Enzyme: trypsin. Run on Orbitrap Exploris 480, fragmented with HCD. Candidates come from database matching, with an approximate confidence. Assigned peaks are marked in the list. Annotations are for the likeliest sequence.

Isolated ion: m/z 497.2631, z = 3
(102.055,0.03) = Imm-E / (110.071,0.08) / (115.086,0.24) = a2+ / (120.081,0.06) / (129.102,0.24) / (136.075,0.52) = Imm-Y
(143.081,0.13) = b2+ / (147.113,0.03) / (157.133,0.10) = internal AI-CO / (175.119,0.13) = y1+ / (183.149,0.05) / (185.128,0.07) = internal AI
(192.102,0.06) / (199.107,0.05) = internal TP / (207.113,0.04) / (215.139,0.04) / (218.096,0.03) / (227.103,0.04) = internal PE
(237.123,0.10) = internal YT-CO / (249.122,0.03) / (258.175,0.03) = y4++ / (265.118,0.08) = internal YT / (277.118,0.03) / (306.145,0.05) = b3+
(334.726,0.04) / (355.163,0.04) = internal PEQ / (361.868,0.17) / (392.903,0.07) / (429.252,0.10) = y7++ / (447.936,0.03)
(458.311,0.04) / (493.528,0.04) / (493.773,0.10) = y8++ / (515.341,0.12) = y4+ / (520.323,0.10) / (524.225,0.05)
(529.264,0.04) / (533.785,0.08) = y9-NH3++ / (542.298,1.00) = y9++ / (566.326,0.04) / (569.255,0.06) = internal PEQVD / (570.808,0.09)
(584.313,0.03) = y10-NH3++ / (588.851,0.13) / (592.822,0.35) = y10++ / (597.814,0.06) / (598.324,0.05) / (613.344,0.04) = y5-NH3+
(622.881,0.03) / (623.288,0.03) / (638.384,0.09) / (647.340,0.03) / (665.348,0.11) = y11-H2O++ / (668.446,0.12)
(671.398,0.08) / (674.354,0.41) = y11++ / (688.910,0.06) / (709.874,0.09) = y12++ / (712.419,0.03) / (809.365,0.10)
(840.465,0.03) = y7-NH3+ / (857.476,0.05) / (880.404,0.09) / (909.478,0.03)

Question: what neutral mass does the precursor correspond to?
In daltons, 1488.767, from (m/z − 1.00728) × 3.

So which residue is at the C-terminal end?
Arginine (R)

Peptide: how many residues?
The peptide is 13 residues long.

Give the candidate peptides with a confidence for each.
AAYTPEQVDAIRR
Match confidence: 99%
Other contenders: none

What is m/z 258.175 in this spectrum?
The m/z 258.175 peak is y4++, meaning the last 4 residues (AIRR), charge 2+.

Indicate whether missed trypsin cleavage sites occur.
1 altogether: after R12.